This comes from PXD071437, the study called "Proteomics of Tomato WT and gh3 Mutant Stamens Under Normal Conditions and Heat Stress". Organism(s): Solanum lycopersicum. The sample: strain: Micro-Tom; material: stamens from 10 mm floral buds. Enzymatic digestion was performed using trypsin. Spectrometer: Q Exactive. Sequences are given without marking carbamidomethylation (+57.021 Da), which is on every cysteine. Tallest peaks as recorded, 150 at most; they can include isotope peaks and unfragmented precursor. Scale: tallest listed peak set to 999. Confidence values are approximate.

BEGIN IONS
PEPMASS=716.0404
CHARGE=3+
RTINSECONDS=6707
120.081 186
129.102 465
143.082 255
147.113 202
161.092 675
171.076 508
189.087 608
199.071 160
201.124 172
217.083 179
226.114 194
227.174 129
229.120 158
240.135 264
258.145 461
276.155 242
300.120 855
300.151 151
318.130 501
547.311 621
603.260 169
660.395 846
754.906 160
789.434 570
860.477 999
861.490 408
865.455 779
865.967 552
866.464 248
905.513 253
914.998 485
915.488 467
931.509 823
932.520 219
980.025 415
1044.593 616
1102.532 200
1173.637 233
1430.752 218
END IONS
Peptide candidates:
1. TSEVGEIEKELAAEISALEK, 0.99
Mods: none
Elemental formula: C92H156N22O36
Precursor error: -2.7 ppm
Matched intensity: 72%
Cleavages seen: 12 of 19
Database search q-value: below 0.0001
Source protein: Uncharacterized protein (LOC101267106, A0A3Q7FZB4)
Organism: Solanum lycopersicum
Order not fixed by the main ion series: T1-S2, V4-E6, I7-K9, S16-L18
What each peak is:
m/z 129.102: y1-H2O
m/z 143.082: int(AA)
m/z 147.113: y1
m/z 161.092: a2
m/z 171.076: b2-H2O
m/z 189.087: b2
m/z 199.071: int(SE-H2O)
m/z 201.124: int(IS)
m/z 217.083: int(SE)
m/z 229.120: int(EV)
m/z 258.145: y2-H2O
m/z 276.155: y2
m/z 300.120: b3-H2O
m/z 318.130: b3
m/z 547.311: y5
m/z 603.260: b6
m/z 660.395: y6
m/z 789.434: y7
m/z 860.477: y8
m/z 914.998: y17++
m/z 931.509: y9
m/z 932.520: y9 isotope
m/z 1044.593: y10
m/z 1102.532: b10
m/z 1173.637: y11